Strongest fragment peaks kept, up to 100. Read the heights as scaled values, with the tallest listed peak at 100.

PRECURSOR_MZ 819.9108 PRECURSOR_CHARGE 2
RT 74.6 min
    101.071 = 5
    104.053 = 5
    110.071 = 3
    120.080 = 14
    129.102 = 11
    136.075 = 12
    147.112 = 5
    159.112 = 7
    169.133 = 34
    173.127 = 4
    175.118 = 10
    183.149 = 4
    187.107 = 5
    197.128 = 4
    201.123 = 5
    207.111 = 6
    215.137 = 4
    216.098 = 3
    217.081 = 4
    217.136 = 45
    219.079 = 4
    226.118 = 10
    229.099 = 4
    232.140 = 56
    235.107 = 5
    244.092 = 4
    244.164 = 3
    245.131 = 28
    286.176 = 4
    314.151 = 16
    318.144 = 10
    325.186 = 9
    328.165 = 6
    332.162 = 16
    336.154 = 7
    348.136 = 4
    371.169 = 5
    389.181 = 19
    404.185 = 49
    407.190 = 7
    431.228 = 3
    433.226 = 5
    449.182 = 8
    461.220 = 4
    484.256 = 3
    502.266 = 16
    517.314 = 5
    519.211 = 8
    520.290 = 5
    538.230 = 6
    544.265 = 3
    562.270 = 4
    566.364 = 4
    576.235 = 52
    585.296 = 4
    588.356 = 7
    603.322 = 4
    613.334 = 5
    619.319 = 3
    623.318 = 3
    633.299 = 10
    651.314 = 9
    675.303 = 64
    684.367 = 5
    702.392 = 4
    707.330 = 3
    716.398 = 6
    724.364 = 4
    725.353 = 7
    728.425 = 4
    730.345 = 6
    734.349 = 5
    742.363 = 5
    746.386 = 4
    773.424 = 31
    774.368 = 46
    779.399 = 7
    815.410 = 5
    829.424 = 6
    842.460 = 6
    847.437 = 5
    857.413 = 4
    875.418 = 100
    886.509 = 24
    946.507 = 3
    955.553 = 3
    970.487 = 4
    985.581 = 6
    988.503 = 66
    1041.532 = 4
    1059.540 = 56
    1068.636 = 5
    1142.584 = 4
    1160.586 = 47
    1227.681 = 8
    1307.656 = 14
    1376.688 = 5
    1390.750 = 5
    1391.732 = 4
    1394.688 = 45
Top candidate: IMSFTALTVVGDGN[Deamidated]GR (prob. 98%)
Mods: deamidation on N14
Calculated monoisotopic mass: 1637.8083 Da
Error: -0.8 ppm
Intensity explained: 68%
Cleavages seen: 13 of 15
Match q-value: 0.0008
From protein: Small ribosomal subunit protein uS5 (rpsE, Q9KP01)
Stretches of unproven order: I1-M2, G13-N14
Annotation: 175.118 y1, 232.140 y2, 404.185 y4, 519.211 y5, 576.235 y6, 675.303 y7, 774.368 y8, 875.418 y9, 988.503 y10, 1059.540 y11, 1160.586 y12, 1307.656 y13, 1394.688 y14, 245.131 b2, 332.162 b3, 651.314 b6, 857.413 y9-H2O, 970.487 y10-H2O, 1041.532 y11-H2O, 1142.584 y12-H2O, 314.151 b3-H2O, 461.220 b4-H2O, 562.270 b5-H2O, 633.299 b6-H2O, 746.386 b7-H2O, 847.437 b8-H2O, 946.507 b9-H2O, 217.136 a2, 623.318 a6, 173.127 internal TV-CO, 197.128 internal LT-H2O, 201.123 internal TV, 207.111 internal SF-CO, 215.137 internal LT, 219.079 internal MS, 235.107 internal SF, 286.176 internal TAL, 318.144 internal SFT-H2O, 336.154 internal SFT, 407.190 internal SFTA, 104.053 imm(M), 120.080 imm(F)

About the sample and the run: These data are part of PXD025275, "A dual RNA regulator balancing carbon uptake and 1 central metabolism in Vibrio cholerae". Organism: Vibrio cholerae O1 biovar El Tor str. N16961. Conditions of this sample: material: cell lysate immunoprecipitate; genotype: wild type with SPA-tagged vcdP over-expression plasmid; treatment: anti-FLAG pull-down; medium: LB; time: mid-log phase. Proteins were subjected to digestion with trypsin. The mass spectrometer used was Q Exactive Plus, with HCD as the fragmentation method.